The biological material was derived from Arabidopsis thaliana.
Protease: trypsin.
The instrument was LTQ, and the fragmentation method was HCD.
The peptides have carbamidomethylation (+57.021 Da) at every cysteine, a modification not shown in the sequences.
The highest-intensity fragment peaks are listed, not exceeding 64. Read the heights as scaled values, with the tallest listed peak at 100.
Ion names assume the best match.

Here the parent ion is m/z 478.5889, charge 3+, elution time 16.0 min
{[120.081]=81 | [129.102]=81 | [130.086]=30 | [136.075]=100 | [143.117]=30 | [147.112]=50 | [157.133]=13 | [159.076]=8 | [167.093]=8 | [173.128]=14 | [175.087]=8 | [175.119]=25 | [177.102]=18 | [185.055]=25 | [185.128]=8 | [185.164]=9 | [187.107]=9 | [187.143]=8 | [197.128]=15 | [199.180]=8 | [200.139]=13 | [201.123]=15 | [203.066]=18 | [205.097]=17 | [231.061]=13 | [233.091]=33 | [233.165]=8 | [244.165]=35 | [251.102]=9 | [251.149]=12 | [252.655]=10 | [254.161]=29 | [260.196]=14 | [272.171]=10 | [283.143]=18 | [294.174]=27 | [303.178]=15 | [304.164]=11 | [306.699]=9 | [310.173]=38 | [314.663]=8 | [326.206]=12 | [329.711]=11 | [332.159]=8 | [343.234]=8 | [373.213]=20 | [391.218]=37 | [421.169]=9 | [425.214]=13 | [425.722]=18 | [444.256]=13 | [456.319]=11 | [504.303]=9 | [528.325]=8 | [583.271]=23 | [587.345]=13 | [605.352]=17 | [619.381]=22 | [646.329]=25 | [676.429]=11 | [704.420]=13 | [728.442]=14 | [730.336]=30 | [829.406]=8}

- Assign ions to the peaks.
  - y1 +K, 147.11
- y2 +Y, 310.17
- y5 +GTD, 583.27
- y6 +F, 730.34
- y7 +V, 829.41
- b2 +RP, 254.16
- b3 +H, 391.22
- b4 +L, 504.30
- b4++, 252.66
- b5 +T, 605.35
- b5++, 303.18
- b6 +V, 704.42
- y1-H2O, 129.10
- y1-NH3, 130.09
- b3-H2O, 373.21
- b3-H2O++, 187.11
- b5-H2O, 587.35
- b5-H2O++, 294.17
- int. GT, 159.08
- int. TV-CO, 173.13
- int. FG-CO, 177.10
- int. TV, 201.12
- int. FG, 205.10
- int. HL, 251.15
- int. VFG, 304.16
- int. FGTD, 421.17
- immonium F, 120.08
- immonium Y, 136.08

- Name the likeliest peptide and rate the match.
  RPHLTVFGTDYK
Match probability: 0.99
Could also be: none found

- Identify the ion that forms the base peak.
  The peak at m/z 136.075 is assigned to immonium Y, which represents the immonium ion of tyrosine.

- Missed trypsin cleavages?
  Zero.

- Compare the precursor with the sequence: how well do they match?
  Theoretical m/z 478.5894; mass error -1.0 ppm.